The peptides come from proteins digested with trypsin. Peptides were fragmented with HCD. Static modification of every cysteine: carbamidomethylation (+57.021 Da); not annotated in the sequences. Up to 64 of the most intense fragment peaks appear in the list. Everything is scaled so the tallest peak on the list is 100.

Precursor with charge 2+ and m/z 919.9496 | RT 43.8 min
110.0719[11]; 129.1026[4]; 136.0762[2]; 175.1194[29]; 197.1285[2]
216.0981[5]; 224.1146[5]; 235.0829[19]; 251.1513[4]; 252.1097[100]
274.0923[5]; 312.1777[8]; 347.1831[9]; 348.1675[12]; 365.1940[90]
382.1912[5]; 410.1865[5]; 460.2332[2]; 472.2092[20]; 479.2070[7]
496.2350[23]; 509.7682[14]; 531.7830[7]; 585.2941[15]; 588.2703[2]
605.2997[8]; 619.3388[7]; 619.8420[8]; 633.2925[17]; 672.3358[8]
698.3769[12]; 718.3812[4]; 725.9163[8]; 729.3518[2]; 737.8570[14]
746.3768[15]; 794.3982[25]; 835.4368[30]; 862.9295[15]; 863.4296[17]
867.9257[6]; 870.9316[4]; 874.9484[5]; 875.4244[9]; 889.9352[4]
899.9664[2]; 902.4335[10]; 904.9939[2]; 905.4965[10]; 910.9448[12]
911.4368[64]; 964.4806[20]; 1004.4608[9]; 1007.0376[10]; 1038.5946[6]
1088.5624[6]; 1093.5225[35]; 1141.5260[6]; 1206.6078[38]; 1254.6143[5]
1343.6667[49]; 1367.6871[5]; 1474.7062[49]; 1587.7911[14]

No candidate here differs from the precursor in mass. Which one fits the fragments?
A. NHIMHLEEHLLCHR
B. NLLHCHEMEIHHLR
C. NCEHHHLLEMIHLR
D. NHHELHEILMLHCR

Answer: A

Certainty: 99%
Interpreted peaks: 110.0719: imm H | 175.1194: y1 | 224.1146: a2 | 235.0829: b2-17 | 251.1513: internal-HI | 252.1097: b2 | 312.1777: y2 | 347.1831: b3-18 | 348.1675: b3-17 | 365.1940: b3 | 382.1912: internal-HIM | 472.2092: y3 | 479.2070: b4-17 | 496.2350: b4 | 585.2941: y4 | 605.2997: a5 | 633.2925: b5 | 672.3358: y10^2+ | 698.3769: y5 | 718.3812: a6 | 729.3518: b6-17 | 737.8570: y11^2+ | 746.3768: b6 | 794.3982: y12^2+ | 835.4368: y6 | 862.9295: y13^2+ | 863.4296: y13^2+ M+1 | 875.4244: b7 | 910.9448: prec-18^2+ | 911.4368: prec-17^2+ | 964.4806: y7 | 1004.4608: b8 | 1093.5225: y8 | 1141.5260: b9 | 1206.6078: y9 | 1254.6143: b10 | 1343.6667: y10 | 1367.6871: b11 | 1474.7062: y11 | 1587.7911: y12